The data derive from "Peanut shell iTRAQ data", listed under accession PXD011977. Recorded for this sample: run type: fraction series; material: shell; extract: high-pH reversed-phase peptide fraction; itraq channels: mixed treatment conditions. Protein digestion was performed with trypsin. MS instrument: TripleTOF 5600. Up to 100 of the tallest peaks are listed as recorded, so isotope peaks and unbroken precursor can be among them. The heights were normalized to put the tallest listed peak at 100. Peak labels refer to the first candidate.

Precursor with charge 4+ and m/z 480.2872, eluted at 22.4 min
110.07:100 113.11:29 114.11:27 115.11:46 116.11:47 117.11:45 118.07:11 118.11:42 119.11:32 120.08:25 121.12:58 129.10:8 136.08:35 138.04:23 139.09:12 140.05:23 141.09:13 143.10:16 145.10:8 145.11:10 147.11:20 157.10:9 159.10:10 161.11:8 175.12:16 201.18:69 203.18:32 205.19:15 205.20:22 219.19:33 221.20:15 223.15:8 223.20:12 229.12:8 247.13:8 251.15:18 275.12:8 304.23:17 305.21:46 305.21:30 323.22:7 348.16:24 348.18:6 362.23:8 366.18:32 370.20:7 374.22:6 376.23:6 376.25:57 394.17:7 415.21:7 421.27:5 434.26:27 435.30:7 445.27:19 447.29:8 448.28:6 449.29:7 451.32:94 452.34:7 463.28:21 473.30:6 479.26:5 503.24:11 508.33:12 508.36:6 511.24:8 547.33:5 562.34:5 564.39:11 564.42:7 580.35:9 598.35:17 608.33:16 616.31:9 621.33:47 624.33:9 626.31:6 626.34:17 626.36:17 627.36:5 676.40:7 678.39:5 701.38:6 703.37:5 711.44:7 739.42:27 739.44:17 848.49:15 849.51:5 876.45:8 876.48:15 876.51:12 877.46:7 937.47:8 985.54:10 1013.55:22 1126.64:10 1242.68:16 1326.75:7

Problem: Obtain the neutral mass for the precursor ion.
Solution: 1917.120 Da [(m/z − 1.00728) × 4].

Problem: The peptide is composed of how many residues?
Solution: Its length is 11 residues.

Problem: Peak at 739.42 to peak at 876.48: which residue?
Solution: The difference is 137.06, which corresponds to histidine (H), residue mass 137.06.

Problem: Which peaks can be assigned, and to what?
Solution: y1 451.32; y2 564.39; b1 376.25; b2 463.28; b3 626.34; b4 739.42; b5 876.48; b6 1013.55; b7 1126.64; b8^2+ 621.33; b2-H2O 445.27; b3-H2O 608.33; a3 598.35; a5 848.49; a6 985.54; internal-HLDL 479.26; internal-HHLD 503.24; imm H 110.07; imm Y 136.08; tag ion 305.21; reporter 113.11; reporter 114.11; reporter 115.11; reporter 116.11; reporter 117.11; reporter 118.11; reporter 119.11; reporter 121.12

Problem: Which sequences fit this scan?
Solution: (itraq8)-ASYLHHLDLLK(itraq8)
ID confidence: 99%

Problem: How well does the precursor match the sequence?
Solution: theoretical_mz=480.2897; error=-5.2 ppm.

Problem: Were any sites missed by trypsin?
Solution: No site was missed.

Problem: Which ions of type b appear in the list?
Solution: b1, b2, b3, b4, b5, b6, b7 and b8.

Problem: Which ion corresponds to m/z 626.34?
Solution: m/z 626.34 represents b3, namely the first 3 residues (ASY), charge 1+.